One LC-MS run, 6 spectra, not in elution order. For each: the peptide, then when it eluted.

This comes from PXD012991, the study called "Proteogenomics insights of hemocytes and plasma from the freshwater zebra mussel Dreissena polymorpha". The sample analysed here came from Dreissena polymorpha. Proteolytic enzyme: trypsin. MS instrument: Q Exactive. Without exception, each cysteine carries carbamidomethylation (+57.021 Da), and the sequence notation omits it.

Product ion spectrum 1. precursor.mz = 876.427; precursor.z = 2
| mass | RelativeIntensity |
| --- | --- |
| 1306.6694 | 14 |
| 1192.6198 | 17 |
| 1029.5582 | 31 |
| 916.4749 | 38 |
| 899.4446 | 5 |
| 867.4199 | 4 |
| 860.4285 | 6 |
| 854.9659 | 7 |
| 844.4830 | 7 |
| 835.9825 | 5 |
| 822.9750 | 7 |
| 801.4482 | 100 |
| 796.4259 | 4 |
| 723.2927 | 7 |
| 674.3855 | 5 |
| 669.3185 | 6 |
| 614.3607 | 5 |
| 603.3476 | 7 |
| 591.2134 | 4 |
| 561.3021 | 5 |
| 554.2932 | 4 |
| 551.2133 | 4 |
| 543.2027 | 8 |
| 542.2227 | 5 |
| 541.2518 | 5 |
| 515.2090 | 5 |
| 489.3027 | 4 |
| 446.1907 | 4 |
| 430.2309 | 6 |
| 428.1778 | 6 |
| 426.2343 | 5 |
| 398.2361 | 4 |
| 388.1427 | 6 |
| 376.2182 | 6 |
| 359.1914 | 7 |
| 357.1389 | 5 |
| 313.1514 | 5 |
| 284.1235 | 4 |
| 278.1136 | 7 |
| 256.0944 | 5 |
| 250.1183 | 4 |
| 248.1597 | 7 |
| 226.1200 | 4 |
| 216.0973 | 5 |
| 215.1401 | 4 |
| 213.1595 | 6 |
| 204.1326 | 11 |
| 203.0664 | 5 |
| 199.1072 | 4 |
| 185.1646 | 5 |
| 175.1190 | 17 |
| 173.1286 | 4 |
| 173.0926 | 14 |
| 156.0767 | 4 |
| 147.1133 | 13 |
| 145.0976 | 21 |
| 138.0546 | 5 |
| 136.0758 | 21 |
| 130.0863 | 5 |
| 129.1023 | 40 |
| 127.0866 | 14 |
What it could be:
1) TASDANYLDPTNLQTK, 99%
Peak annotations: y1 at 147.11, y2 at 248.16, y3 at 376.22, y4 at 489.30, y5 at 603.35, y7 at 801.45, y8 at 916.47, y9 at 1029.56, y10 at 1192.62, y11 at 1306.67, b2 at 173.09, b5 at 446.19, b7 at 723.29, y1-H2O at 129.10, y1-NH3 at 130.09, y3-NH3 at 359.19, y8-NH3 at 899.44, b4-H2O at 357.14, b5-H2O at 428.18, b6-H2O at 542.22, b6-NH3 at 543.20, a2 at 145.10, precursor-H2O^2 at 867.42, int(PT) at 199.11, int(SD) at 203.07, int(TN) at 216.10, int(NY-CO) at 250.12, int(NY) at 278.11, int(PTN) at 313.15, int(PTNL) at 426.23, int(PTNLQ) at 554.29, imm(Y) at 136.08
RT: 54.5 min

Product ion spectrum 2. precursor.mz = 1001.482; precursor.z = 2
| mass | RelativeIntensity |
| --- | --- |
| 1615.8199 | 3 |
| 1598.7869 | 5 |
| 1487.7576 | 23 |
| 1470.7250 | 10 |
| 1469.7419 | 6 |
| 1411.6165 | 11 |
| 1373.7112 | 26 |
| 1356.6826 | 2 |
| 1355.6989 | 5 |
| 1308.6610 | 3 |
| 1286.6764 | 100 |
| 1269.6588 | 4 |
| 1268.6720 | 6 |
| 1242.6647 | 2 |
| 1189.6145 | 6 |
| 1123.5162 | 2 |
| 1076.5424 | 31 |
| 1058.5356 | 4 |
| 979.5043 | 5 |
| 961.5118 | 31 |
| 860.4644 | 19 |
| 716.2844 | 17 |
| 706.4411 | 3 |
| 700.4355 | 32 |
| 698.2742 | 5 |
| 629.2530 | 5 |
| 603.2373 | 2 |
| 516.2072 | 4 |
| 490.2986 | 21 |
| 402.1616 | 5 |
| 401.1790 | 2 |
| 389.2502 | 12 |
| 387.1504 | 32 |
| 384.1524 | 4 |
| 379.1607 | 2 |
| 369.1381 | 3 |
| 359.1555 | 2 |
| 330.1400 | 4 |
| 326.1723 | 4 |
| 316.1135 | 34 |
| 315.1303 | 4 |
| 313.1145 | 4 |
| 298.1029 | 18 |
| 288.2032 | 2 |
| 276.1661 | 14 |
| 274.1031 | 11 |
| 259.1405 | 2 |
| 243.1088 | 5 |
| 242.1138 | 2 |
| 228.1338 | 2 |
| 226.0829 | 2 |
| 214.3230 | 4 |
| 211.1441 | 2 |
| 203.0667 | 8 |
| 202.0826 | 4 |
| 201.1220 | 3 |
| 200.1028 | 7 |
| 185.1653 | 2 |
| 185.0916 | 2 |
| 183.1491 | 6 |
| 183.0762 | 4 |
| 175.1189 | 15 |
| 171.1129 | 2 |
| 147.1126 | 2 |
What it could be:
1) [Acetyl]-ASDAQNSPIDTCPITLTR, 99%
Peak annotations: y1 at 175.12, y2 at 276.17, y3 at 389.25, y4 at 490.30, y6 at 700.44, y7 at 860.46, y8 at 961.51, y9 at 1076.54, y10 at 1189.61, y11 at 1286.68, y12 at 1373.71, y13 at 1487.76, y14 at 1615.82, b3 at 316.11, b4 at 387.15, b6 at 629.25, b7 at 716.28, y2-NH3 at 259.14, y9-H2O at 1058.54, y11-H2O at 1268.67, y11-NH3 at 1269.66, y12-H2O at 1355.70, y12-NH3 at 1356.68, y13-H2O at 1469.74, y13-NH3 at 1470.73, y14-NH3 at 1598.79, b2-H2O at 183.08, b3-H2O at 298.10, b4-H2O at 369.14, b7-H2O at 698.27, a4 at 359.16, int(PI-CO) at 183.15, int(SP) at 185.09, int(AQ) at 200.10, int(NS) at 202.08, int(SD) at 203.07, int(PI) at 211.14, int(QN) at 243.11, int(SDA) at 274.10, int(DAQ) at 315.13, int(PID) at 326.17, int(QNS) at 330.14, int(AQNS) at 401.18, int(SDAQ) at 402.16
RT: 74.1 min

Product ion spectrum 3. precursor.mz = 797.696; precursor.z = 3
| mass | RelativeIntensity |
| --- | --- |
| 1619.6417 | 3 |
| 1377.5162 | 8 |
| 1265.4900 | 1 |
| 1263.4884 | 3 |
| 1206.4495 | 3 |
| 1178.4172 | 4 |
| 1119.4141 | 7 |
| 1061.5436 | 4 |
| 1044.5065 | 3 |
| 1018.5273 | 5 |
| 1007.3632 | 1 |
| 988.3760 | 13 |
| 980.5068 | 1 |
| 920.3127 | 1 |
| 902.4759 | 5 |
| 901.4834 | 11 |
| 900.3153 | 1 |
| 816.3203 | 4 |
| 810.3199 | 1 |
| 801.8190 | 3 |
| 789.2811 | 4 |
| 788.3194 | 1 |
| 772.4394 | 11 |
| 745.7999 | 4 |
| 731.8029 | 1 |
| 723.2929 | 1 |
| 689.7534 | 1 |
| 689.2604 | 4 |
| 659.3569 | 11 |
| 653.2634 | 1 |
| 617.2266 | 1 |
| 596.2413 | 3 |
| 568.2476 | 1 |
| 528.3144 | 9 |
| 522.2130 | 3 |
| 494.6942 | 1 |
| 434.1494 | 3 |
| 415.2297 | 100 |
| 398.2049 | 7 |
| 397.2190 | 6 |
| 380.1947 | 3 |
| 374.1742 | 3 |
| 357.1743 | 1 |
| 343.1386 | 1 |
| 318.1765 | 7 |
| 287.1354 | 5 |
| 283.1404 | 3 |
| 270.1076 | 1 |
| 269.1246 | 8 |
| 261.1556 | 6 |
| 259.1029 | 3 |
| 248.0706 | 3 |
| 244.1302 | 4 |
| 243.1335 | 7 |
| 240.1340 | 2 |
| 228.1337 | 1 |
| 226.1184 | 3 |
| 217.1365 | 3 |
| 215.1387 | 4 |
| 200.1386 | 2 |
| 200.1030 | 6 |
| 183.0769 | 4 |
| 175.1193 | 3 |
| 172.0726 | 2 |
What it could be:
1) AQGSDHGYGDMSGNLEIMIPGNK, 95%
Peak annotations: y2 at 261.16, y3 at 318.18, y4 at 415.23, y5 at 528.31, y6 at 659.36, y7 at 772.44, y8 at 901.48, b2 at 200.10, b6 at 596.24, b7 at 653.26, b8 at 816.32, b10 at 988.38, b10^2 at 494.69, b11 at 1119.41, b12 at 1206.45, b14 at 1377.52, b14^2 at 689.26, b15^2 at 745.80, b16 at 1619.64, b16^2 at 810.32, y2-NH3 at 244.13, y4-H2O at 397.22, y4-NH3 at 398.20, b2-NH3 at 183.08, b16-NH3^2 at 801.82, a6 at 568.25, int(GN) at 172.07, int(NL-CO) at 200.14, int(LE-CO) at 215.14, int(NL) at 228.13, int(LE) at 243.13, int(SGN) at 259.10, int(PGN) at 269.12, int(NLE) at 357.17, int(EIM) at 374.17
RT: 65.7 min

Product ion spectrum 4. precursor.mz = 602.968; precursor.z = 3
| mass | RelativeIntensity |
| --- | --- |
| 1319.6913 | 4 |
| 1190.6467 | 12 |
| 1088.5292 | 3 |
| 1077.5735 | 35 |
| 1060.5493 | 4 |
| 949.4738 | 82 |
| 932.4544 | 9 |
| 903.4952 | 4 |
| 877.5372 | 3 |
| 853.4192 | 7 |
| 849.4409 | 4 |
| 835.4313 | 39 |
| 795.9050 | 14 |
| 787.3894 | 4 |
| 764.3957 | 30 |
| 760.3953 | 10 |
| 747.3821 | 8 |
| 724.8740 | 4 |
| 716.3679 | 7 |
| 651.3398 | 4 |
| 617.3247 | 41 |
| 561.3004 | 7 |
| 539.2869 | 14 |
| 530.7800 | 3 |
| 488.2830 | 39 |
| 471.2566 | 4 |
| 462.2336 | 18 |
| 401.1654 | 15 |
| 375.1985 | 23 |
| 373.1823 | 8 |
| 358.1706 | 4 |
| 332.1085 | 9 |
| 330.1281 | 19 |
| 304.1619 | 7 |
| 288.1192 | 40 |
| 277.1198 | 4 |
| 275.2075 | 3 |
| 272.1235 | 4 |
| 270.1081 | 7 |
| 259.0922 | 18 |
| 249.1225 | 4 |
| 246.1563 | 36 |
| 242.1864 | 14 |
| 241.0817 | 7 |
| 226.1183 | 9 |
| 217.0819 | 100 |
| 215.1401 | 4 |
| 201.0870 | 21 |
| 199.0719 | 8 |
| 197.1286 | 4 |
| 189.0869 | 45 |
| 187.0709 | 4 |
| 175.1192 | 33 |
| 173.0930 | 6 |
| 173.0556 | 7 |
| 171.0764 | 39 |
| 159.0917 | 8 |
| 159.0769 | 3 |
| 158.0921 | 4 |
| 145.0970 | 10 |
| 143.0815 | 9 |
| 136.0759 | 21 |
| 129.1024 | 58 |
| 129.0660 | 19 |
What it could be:
1) TDAAEELKNAFELAER, 99%
Peak annotations: y1 at 175.12, y2 at 304.16, y3 at 375.20, y4 at 488.28, y5 at 617.32, y6 at 764.40, y7 at 835.43, y8 at 949.47, y9 at 1077.57, y9^2 at 539.29, y10 at 1190.65, y11 at 1319.69, y12^2 at 724.87, y13^2 at 760.40, y14^2 at 795.91, y15^2 at 853.42, b2 at 217.08, b3 at 288.12, y1-NH3 at 158.09, y3-NH3 at 358.17, y4-NH3 at 471.26, y8-NH3 at 932.45, y9-NH3 at 1060.55, y9-NH3^2 at 530.78, y11-H2O^2 at 651.34, y14-NH3^2 at 787.39, b2-H2O at 199.07, b3-H2O at 270.11, a2 at 189.09, int(AA) at 143.08, int(DA-CO) at 159.08, int(AE-CO) at 173.09, int(DA) at 187.07, int(AE) at 201.09, int(EE-H2O) at 241.08, int(LK) at 242.19, int(FE-CO) at 249.12, int(EE) at 259.09, int(AAE) at 272.12, int(FE) at 277.12, int(AEE) at 330.13, int(AAEE) at 401.17
RT: 75.0 min

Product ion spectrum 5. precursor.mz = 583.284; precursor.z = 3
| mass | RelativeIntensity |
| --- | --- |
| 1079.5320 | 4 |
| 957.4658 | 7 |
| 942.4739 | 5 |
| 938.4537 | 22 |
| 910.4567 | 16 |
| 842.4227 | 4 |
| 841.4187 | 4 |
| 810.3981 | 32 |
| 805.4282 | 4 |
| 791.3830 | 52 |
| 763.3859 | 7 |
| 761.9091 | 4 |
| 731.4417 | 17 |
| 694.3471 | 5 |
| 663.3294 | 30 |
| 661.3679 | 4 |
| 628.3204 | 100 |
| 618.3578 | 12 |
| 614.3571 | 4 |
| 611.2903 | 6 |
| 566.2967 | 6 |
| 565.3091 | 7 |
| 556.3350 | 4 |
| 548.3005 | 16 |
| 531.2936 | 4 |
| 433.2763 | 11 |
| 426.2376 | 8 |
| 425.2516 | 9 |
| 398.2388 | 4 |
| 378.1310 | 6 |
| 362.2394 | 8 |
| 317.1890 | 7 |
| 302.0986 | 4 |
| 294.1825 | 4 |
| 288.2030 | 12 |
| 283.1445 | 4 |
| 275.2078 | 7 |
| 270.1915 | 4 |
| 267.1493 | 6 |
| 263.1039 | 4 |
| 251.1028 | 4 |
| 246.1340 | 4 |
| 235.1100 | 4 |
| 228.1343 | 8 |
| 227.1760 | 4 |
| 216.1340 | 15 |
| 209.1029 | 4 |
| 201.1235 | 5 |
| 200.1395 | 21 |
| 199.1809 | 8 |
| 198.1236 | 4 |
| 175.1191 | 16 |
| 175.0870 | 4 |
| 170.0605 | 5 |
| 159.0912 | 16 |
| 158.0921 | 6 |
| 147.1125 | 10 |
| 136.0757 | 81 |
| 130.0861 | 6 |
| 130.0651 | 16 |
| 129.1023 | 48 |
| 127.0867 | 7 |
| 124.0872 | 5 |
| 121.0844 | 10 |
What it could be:
1) RLWGDYFFDDASKK, 99%
Peak annotations: y1 at 147.11, y2 at 275.21, y3 at 362.24, y4 at 433.28, y5 at 548.30, y6 at 663.33, y7 at 810.40, y8 at 957.47, b2 at 270.19, b5 at 628.32, b6 at 791.38, b7 at 938.45, y1-H2O at 129.10, y1-NH3 at 130.09, b2-NH3^2 at 127.09, b5-NH3 at 611.29, a6 at 763.39, a7 at 910.46, int(SK-H2O) at 198.12, int(SK) at 216.13, int(FD) at 263.10, int(DDA) at 302.10, int(FDD) at 378.13, imm(Y) at 136.08, imm(W) at 159.09
RT: 61.0 min

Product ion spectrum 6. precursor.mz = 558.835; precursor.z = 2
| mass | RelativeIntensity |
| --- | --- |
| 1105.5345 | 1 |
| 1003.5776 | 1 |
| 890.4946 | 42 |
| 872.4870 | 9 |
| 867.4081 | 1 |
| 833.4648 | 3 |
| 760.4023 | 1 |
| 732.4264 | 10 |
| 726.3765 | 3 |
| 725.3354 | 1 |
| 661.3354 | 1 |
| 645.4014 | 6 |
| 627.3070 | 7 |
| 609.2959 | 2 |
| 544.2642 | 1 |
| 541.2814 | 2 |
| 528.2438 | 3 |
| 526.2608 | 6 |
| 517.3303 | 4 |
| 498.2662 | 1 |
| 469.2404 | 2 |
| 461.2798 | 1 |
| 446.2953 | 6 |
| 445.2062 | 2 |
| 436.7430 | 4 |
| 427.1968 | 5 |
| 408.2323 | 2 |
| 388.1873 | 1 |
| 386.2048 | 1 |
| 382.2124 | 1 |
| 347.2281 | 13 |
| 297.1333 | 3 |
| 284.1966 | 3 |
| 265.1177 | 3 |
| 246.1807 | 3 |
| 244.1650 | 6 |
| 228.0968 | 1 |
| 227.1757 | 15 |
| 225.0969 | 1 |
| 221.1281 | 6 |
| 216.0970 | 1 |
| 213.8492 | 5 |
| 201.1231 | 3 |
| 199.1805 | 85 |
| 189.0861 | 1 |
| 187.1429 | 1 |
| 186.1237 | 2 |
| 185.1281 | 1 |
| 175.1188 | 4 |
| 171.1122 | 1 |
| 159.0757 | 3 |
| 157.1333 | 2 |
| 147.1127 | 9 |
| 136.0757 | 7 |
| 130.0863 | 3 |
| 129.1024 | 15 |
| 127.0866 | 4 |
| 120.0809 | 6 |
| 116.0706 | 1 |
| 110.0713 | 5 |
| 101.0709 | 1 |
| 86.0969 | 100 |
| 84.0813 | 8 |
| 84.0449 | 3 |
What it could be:
1) LIGTSGAAVTVK, 99%
Peak annotations: y1 at 147.11, y2 at 246.18, y3 at 347.23, y4 at 446.30, y5 at 517.33, y8 at 732.43, y9 at 833.46, y10 at 890.49, y11 at 1003.58, b2 at 227.18, b3 at 284.20, y1-H2O at 129.10, y1-NH3 at 130.09, y9-H2O^2 at 408.23, y10-H2O at 872.49, y10-H2O^2 at 436.74, a2 at 199.18, int(GT) at 159.08, int(IG) at 171.11, int(TS) at 189.09, int(VT) at 201.12, int(SGA) at 216.10, imm(K-NH3) at 84.08, imm(L/I) at 86.10
RT: 40.1 min